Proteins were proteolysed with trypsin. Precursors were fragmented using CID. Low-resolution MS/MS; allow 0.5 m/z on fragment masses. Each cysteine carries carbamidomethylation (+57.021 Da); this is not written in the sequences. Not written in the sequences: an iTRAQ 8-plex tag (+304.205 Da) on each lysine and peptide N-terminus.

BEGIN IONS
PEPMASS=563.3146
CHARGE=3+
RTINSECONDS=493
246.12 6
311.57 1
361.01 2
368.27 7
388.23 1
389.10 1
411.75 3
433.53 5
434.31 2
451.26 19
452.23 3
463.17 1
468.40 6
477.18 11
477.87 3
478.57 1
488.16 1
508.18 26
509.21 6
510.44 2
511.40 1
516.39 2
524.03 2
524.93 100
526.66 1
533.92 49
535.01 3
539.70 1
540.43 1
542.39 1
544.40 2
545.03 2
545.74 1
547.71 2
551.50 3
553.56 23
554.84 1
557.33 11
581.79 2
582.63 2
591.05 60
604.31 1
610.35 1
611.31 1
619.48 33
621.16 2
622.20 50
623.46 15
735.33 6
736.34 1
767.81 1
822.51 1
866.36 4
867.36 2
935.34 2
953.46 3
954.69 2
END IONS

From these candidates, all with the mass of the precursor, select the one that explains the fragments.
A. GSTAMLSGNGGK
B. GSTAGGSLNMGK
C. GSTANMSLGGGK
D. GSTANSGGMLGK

Option C. The b and y ion matches total 8 for A, 11 for B, 13 for C and 11 for D.

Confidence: near certain
Peak assignments:
411.75 → y(6)++
451.26 → y(1)
452.23 → y(1) iso1
477.18 → y(7)++ or b(7)++
508.18 → y(2)
509.21 → y(2) iso1
524.93 → b(8)-H2O++
533.92 → b(8)++
557.33 → parent-H2O+++
581.79 → b(10)-H2O++
591.05 → b(10)++
619.48 → b(11)++
621.16 → b(4)
622.20 → y(4)
866.36 → b(6)
867.36 → b(6) iso1